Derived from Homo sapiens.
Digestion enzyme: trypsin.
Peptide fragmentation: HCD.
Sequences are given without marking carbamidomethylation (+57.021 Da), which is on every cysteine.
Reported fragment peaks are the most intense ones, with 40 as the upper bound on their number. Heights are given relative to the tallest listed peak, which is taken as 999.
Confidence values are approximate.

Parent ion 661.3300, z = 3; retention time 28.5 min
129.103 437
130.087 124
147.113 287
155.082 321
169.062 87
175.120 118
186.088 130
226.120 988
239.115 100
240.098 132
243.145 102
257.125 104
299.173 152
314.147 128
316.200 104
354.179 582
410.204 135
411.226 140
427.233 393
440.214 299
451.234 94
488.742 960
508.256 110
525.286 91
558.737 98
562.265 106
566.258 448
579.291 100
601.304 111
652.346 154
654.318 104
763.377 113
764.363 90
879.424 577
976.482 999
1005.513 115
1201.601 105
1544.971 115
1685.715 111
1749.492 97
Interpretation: IGQQPQQPGAPPQQDYTK via the M+1 peak - 0.85
Modifications: none
Formula: C86H133N25O29
Theoretical neutral mass: 1979.9701 Da
Share of listed intensity explained: 87%
Bond coverage: 9 of 17
Source protein: Far upstream element-binding protein 2 (KHSRP, Q92945)
Organism: Homo sapiens
Order not fixed by the main ion series: I1-Q3, P5-Q6, P8-A10, P12-Q13, Q14-D15, Y16-T17
Peaks accounted for: 976.482 y8, 226.120 int(QP), 488.742 y8^2, 354.179 int(QQP), 879.424 y7, 566.258 int(PPQQD), 129.103 y1-18, 427.233 b4, 155.082 int(PG), 440.214 y7^2, 147.113 y1, 652.346 b6, 299.173 b3, 411.226 y3, 410.204 b4-17, 186.088 int(GQ), 314.147 int(GQQ), 130.087 y1-17, 1005.513 b10, 763.377 b7-17, 601.304 y11^2, 508.256 int(PQQPG), 1201.601 y11, 654.318 y5, 257.125 int(QQ), 579.291 int(PQQPGA), 451.234 int(PQQP), 764.363 y6-18